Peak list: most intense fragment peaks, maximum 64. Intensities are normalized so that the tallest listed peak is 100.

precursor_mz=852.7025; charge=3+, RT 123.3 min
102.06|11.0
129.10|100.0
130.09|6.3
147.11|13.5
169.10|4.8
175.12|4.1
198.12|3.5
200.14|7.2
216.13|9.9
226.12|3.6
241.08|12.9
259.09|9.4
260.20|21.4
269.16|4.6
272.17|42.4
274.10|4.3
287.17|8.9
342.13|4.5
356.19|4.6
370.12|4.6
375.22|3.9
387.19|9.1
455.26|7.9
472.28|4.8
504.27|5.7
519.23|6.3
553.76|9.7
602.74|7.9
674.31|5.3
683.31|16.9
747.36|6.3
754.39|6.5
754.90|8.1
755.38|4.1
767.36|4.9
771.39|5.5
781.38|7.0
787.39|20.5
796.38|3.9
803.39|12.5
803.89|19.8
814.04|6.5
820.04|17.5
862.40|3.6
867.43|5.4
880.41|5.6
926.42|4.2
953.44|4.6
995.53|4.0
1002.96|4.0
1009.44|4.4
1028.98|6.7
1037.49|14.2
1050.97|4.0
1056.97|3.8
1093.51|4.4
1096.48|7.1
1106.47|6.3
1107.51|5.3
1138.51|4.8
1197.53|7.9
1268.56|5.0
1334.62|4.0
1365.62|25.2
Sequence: ASKS(ph)VS(ph)NGTAKPATSENFDEDLK [about even, 55%]; or ASKS(ph)VSNGT(ph)AKPATSENFDEDLK [less likely, 20%]; or AS(ph)KSVS(ph)NGTAKPATSENFDEDLK [less likely, 15%]; or AS(ph)KSVSNGT(ph)AKPATSENFDEDLK [less likely, 5%]
Organism: Homo sapiens
Fragment annotation for the first candidate: 102.06 [E immonium] | 129.10 [y1-H2O] | 130.09 [y1-NH3] | 147.11 [y1] | 260.20 [y2] | 269.16 [b3-H2O] | 287.17 [b3] | 356.19 [b4-H3PO4] | 375.22 [y3] | 455.26 [b5-H3PO4] | 504.27 [y4] | 674.31 [y12-H2O++] | 683.31 [y12++] | 747.36 [y13++] | 820.04 [parent-H3PO4+++] | 862.40 [y7-H2O] | 880.41 [y7] | 953.44 [y18-H3PO4++] | 1009.44 [y8] | 1093.51 [b11-H3PO4] | 1096.48 [y9] | 1197.53 [y10] | 1268.56 [y11] | 1365.62 [y12]

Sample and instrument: Sample species: Homo sapiens. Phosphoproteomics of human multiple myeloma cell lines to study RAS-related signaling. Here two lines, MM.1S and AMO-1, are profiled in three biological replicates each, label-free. Digest: trypsin. Instrument and fragmentation method: Q Exactive Plus, HCD.